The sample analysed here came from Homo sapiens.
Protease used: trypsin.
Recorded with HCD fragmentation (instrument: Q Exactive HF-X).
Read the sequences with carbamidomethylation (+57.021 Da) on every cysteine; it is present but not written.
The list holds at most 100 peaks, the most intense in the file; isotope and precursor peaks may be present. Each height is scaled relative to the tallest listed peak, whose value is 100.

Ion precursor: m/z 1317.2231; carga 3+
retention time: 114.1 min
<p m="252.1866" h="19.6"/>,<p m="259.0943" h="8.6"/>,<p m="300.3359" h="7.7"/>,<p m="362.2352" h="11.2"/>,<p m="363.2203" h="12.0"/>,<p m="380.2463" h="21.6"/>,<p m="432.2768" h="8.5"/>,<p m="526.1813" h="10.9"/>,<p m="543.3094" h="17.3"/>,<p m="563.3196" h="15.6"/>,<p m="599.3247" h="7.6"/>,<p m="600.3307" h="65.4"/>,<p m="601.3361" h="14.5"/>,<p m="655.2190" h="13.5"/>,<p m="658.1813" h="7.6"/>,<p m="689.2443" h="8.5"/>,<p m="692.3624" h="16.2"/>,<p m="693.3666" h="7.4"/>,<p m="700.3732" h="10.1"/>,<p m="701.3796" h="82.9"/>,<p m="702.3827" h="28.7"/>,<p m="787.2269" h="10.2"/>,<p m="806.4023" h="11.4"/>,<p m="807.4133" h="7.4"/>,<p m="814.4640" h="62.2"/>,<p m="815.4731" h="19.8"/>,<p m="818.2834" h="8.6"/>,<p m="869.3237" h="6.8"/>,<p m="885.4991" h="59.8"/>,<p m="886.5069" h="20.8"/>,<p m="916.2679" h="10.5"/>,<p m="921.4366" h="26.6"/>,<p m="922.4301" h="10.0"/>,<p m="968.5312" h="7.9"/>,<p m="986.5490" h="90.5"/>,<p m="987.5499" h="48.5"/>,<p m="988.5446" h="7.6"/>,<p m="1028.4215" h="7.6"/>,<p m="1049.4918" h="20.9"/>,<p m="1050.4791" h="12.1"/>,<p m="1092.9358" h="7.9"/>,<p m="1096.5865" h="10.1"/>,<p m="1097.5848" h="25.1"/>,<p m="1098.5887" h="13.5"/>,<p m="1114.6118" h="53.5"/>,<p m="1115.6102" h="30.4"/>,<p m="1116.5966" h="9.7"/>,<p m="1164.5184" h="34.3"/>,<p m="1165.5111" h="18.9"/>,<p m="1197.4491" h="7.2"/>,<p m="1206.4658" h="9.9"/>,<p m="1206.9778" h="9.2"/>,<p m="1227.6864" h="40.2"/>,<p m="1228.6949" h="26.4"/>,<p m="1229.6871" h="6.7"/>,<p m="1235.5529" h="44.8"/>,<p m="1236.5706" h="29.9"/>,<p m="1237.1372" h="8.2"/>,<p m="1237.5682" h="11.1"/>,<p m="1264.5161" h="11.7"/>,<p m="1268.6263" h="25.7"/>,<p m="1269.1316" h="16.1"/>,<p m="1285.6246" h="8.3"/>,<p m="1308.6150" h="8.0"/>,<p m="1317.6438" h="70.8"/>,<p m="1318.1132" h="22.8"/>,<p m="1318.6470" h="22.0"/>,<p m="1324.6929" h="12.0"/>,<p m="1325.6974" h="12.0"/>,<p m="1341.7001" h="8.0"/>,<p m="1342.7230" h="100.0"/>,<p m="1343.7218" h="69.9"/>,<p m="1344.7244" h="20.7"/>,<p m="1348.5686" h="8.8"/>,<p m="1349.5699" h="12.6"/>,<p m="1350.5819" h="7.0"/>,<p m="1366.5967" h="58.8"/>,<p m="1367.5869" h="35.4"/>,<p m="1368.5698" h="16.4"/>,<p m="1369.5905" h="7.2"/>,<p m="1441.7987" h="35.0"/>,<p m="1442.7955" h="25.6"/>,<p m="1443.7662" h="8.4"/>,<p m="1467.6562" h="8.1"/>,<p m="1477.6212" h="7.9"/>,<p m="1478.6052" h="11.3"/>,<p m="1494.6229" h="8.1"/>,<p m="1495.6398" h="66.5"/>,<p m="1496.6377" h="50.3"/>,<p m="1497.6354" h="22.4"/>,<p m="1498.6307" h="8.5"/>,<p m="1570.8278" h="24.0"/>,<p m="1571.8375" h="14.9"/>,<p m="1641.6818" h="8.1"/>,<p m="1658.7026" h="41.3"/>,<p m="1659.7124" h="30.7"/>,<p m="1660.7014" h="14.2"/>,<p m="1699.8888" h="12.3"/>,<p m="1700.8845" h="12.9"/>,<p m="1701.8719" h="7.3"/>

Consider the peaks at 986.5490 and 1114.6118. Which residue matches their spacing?
The match is glutamine (Q): gap 128.0628, residue mass 128.0586.

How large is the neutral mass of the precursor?
The neutral mass is 3948.647 Da, from (m/z − 1.00728) × 3.

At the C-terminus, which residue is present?
K = lysine.

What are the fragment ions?
- 252.1866: y2 +TK(+4)
- 380.2463: y3 +Q
- 543.3094: y4 +Y
- 600.3307: y5 +G
- 701.3796: y6 +T
- 814.4640: y7 +L
- 885.4991: y8 +A
- 986.5490: y9 +T
- 1114.6118: y10 +Q
- 1227.6864: y11 +L
- 1342.7230: y12 +D
- 1441.7987: y13 +V
- 1570.8278: y14 +E
- 1699.8888: y15 +E
- 432.2768: b4
- 563.3196: b5 +M
- 692.3624: b6 +E
- 806.4023: b7 +N
- 921.4366: b8 +D
- 1049.4918: b9 +Q
- 1164.5184: b10 +D
- 1235.5529: b11 +A
- 1366.5967: b12 +M
- 1495.6398: b13 +E
- 1658.7026: b14 +Y
- 362.2352: y3-H2O
- 363.2203: y3-NH3
- 968.5312: y9-H2O
- 1096.5865: y10-H2O
- 1097.5848: y10-NH3
- 1324.6929: y12-H2O
- 1349.5699: b12-NH3
- 1477.6212: b13-H2O
- 1478.6052: b13-NH3
- 1641.6818: b14-NH3
- 259.0943: int(EE)
- 601.3361: y5 isotope
- 693.3666: b6 isotope
- 702.3827: y6 isotope
- 815.4731: y7 isotope
- 886.5069: y8 isotope
- 987.5499: y9 isotope
- 988.5446: y9 2nd isotope
- 1098.5887: y10-NH3 isotope
- 1115.6102: y10 isotope
- 1228.6949: y11 isotope
- 1325.6974: y12-H2O isotope
- 1343.7218: y12 isotope
- 1344.7244: y12 2nd isotope
- 1350.5819: b12-NH3 isotope
- 1442.7955: y13 isotope
- 1496.6377: b13 isotope
- 1497.6354: b13 2nd isotope
- 1498.6307: b13 3rd isotope
- 1571.8375: y14 isotope
- 1659.7124: b14 isotope
- 1700.8845: y15 isotope

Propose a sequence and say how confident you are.
K(+4)GELMENDQDAMEYS(ph)S(ph)EEEEVDLQTALTGYQTK(+4), probability 0.85; or K(+4)GELMENDQDAMEY(ph)SS(ph)EEEEVDLQTALTGYQTK(+4), probability 0.05; or K(+4)GELMENDQDAMEY(ph)S(ph)SEEEEVDLQTALTGYQTK(+4), probability 0.05

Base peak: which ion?
Identity of m/z 1342.7230: y12 - the last 12 residues (DLQTALTGYQTK), charge 1+.

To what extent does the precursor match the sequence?
Calculated m/z 1317.2184 implies an error of +3.5 ppm.